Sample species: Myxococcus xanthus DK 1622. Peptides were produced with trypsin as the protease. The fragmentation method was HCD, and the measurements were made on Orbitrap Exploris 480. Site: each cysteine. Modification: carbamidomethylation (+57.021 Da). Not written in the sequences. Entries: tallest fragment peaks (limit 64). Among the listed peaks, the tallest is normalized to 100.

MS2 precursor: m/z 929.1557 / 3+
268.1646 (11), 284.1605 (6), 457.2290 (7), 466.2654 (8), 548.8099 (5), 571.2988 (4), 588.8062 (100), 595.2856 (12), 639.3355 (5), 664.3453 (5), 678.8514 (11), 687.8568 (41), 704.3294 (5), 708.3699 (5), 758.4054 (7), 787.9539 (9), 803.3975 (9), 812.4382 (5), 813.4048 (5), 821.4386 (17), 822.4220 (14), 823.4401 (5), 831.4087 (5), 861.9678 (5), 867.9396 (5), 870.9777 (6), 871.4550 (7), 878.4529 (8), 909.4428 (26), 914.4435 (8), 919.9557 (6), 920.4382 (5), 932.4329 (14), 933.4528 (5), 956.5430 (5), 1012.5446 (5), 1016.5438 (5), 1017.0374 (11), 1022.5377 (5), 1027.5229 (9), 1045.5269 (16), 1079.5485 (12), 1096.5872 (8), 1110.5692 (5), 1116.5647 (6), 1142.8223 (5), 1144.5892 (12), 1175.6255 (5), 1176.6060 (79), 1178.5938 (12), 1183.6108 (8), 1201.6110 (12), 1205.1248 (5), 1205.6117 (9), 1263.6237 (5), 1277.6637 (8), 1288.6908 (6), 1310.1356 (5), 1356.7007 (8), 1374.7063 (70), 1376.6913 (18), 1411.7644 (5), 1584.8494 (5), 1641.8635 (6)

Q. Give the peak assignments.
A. y11²⁺ (588.8062), y11 (1176.6060), y13 (1374.7063), y13²⁺ (687.8568), y8 (909.4428), y16²⁺ (821.4386), b10 (1045.5269), y7 (822.4220), b9 (932.4329), b12 (1201.6110), b11 (1144.5892), y5 (595.2856), y10 (1079.5485), internal GPL (268.1646), y13-H2O²⁺ (678.8514), b8 (803.3975), b10-H2O (1027.5229), y13-H2O (1356.7007), internal PTPGI (466.2654), b9-H2O (914.4435), y12 (1277.6637), b12-H2O (1183.6108), internal DVEL (457.2290), y16 (1641.8635), b3-H2O (284.1605), y17²⁺ (870.9777), y9 (1022.5377), b14 (1411.7644), y6 (708.3699), y16-H2O²⁺ (812.4382), y12²⁺ (639.3355), y15 (1584.8494), y17-H2O²⁺ (861.9678), b7 (704.3294), b6-H2O (571.2988)

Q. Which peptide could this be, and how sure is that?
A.
1. LTSMGVDVELVGPLPTPGISNITTSMR [very high, 99%]

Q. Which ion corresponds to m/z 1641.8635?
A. m/z 1641.8635 is assigned as y16, that is, the last 16 residues (GPLPTPGISNITTSMR), charge 1+.

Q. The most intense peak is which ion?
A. Ion: y11²⁺. m/z: 588.8062. Corresponds to the last 11 residues (PGISNITTSMR), charge 2+.